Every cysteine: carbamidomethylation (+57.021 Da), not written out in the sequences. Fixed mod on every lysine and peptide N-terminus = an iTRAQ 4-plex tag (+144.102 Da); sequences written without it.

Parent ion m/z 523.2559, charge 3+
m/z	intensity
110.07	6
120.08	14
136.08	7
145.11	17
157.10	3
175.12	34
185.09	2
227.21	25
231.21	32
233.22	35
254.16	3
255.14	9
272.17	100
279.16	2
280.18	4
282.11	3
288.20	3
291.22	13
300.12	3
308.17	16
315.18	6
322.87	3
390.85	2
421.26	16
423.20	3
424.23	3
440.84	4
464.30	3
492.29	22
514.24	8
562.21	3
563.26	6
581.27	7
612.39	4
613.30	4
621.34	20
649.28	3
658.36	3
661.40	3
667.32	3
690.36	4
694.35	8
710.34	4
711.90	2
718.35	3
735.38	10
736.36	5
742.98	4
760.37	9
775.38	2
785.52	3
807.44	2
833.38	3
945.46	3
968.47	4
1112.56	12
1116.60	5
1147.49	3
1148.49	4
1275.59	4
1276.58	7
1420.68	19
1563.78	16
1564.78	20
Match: YLAENPSDFDPR
Chance of being right: 99%
Theoretical neutral mass: 1566.7436 Da
Precursor error: +1.4 ppm
Backbone bonds with an ion: 7 of 11
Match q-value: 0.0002
From protein: Fructose-1,6-bisphosphate aldolase (fda, A0A1D3HPF5)
Position in protein: 291-302
Protein's organism: Neisseria gonorrhoeae
Order taken from the database: P6-D10
Fragment annotation: 120.08 = imm(F); 136.08 = imm(Y); 145.11 = intact tag; 157.10 = internal PS-CO; 175.12 = y1; 185.09 = internal PS; 254.16 = y2-H2O; 255.14 = y2-NH3; 272.17 = y2; 280.18 = a1; 282.11 = internal PSD-H2O; 300.12 = internal PSD; 308.17 = b1; 421.26 = b2; 464.30 = a3; 492.29 = b3; 562.21 = internal PSDFD; 621.34 = b4; 718.35 = b5-NH3; 735.38 = b5; 833.38 = y7

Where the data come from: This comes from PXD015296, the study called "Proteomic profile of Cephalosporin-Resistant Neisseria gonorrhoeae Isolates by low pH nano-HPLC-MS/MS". Organism: Neisseria gonorrhoeae. Experimental condition: material: cells; medium: GC agar; time: 20 h growth; extract: whole-cell lysate, tryptic peptides; itraq channels: reference strain ATCC 49226 (114) and three cephalosporin-resistant clinical isolates (115, 116, 117). The digest was prepared with trypsin. Tandem mass spectra were obtained on Q Exactive.